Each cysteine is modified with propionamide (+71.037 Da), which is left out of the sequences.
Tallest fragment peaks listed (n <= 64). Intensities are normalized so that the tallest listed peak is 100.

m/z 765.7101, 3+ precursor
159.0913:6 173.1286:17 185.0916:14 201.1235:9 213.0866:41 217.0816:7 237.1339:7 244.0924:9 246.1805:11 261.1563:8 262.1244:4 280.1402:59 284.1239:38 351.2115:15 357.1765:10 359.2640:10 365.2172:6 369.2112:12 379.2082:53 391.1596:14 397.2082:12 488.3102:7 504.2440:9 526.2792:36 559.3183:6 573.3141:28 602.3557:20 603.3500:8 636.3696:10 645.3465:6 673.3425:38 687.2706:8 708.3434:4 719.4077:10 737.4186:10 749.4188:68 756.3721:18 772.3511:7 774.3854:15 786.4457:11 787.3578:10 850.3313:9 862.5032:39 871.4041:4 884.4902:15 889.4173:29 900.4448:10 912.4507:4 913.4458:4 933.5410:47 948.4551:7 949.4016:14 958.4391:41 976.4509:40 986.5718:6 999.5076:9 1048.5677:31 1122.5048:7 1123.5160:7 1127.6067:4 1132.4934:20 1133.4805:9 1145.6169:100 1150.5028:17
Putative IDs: {"AAHVFFTDSCPDALFNELVK": "near certain, 99%"}
Modified residues: only the fixed ones
Elemental formula: C105H155N25O31S
Mass error: +1.9 ppm
Cleavages seen: 16 of 19
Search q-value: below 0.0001
Protein match: Syntaxin-binding protein 1 (STXBP1, P61764)
Protein positions: 101-120
Taxon: Homo sapiens
Neutral mass: 2294.108 Da
Residues the ladder does not order: A1-H3, V19-K20
Identified fragments:
| m/z | ion |
|---|---|
| 1145.6169 | y10 |
| 749.4188 | y6 |
| 280.1402 | b3 |
| 379.2082 | b4 |
| 933.5410 | y8 |
| 213.0866 | internal PD |
| 958.4391 | b9-H2O |
| 976.4509 | b9 |
| 862.5032 | y7 |
| 284.1239 | internal PDA |
| 673.3425 | b6 |
| 526.2792 | b5 |
| 1048.5677 | y9 |
| 889.4173 | b8 |
| 573.3141 | y10^2 |
| 1132.4934 | b10-H2O |
| 602.3557 | y5 |
| 756.3721 | b7-H2O |
| 1150.5028 | b10 |
| 774.3854 | b7 |
| 351.2115 | a4 |
| 391.1596 | internal FNE |
| 185.0916 | internal PD-CO |
| 397.2082 | internal PDAL |
| 246.1805 | y2 |
| 357.1765 | internal NEL |
| 359.2640 | y3 |
| 504.2440 | internal LFNE |
| 244.0924 | internal NE |
| 217.0816 | internal TD |
| 237.1339 | internal HV |
| 488.3102 | y4 |
| 948.4551 | a9 |
| 1123.5160 | a10 M+1 |
| 1122.5048 | a10 |
| 645.3465 | a6 |
| 871.4041 | b8-H2O |
| 1127.6067 | y10-H2O |

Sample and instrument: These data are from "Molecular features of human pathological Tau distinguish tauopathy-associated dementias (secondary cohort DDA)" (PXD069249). Organism of origin: Homo sapiens. Recorded for this sample: material: brain tissue, Brodmann area 39; extract: sarkosyl-insoluble fraction; clinical group: progressive supranuclear palsy. The enzyme used for digestion was trypsin. The peptide ions were fragmented by HCD; the mass spectrometer was Q Exactive HF.